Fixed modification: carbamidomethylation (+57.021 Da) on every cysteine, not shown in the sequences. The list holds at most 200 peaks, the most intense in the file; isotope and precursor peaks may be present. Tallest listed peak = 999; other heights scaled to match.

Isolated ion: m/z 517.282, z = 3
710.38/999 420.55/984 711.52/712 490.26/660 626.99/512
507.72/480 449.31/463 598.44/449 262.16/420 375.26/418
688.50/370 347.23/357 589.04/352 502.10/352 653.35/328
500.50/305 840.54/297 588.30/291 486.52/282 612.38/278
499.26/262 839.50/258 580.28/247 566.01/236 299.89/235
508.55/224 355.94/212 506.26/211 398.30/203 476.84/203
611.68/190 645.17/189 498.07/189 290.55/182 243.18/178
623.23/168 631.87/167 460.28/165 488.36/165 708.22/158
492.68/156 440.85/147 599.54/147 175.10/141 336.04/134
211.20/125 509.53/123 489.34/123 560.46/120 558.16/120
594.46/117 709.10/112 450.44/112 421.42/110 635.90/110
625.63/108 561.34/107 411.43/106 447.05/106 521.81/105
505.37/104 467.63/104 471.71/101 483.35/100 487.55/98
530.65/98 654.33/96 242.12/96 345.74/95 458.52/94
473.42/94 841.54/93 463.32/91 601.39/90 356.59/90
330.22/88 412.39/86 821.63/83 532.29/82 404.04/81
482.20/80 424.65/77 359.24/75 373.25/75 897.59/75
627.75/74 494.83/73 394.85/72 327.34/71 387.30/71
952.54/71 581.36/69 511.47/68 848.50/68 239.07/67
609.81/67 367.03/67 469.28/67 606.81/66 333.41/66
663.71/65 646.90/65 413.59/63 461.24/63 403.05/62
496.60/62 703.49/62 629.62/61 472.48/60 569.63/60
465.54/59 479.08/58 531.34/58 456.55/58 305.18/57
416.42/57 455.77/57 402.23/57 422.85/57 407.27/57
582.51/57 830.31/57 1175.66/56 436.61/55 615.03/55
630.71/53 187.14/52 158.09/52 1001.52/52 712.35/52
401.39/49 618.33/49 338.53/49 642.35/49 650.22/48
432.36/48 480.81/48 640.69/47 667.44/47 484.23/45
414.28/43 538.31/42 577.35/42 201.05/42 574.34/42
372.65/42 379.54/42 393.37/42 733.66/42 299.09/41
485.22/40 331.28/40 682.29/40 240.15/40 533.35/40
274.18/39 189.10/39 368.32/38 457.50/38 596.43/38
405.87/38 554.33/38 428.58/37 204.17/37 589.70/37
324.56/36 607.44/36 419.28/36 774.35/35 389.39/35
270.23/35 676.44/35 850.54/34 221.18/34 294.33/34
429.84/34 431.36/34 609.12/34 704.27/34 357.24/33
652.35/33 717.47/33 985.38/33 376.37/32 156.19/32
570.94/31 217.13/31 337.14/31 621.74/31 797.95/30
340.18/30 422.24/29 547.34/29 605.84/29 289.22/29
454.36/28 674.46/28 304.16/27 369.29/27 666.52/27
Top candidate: RLQLSLEGYDISR, near certain, 99%
Modified residues: none
Molecular formula: C67H112N20O22
Theoretical neutral mass: 1548.8260 Da
Share of listed intensity explained: 34%
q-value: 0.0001
Source protein: Uncharacterized protein (Tb05.1P6.140, Q57ZS6)
Location: 237-249
Protein's organism: Trypanosoma brucei
Measured neutral mass: 1548.824 Da
Order not shown by the fragments: R1-L2, L4-S5
Fragment annotation:
mz,ion
175.10,y1
262.16,y2
270.23,b2
299.89,b5(2+)
355.94,y6(2+)
356.59,b6(2+)
375.26,y3
376.37,y3+i
398.30,b3
420.55,y7(2+) or b7(2+)
449.31,b8(2+)
476.84,y8(2+)
483.35,a4
490.26,y4
588.30,b10(2+)
598.44,b5
599.54,b5+i
635.90,b11-18(2+)
645.17,b11(2+)
653.35,y5
654.33,y5+i
688.50,b12(2+)
710.38,y6
839.50,y7
840.54,b7
841.54,b7+i
897.59,b8
952.54,y8
1175.66,b10

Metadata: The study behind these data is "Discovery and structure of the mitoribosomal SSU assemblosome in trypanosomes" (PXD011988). The sample was taken from Trypanosoma brucei brucei TREU927. The sample: strain: TREU927; material: affinity-purified mitoribosomal small subunit assembly intermediate. The digesting enzyme was trypsin. What were the spectra measured on? LTQ Orbitrap Elite. Fragment m/z values are accurate only to about 0.5.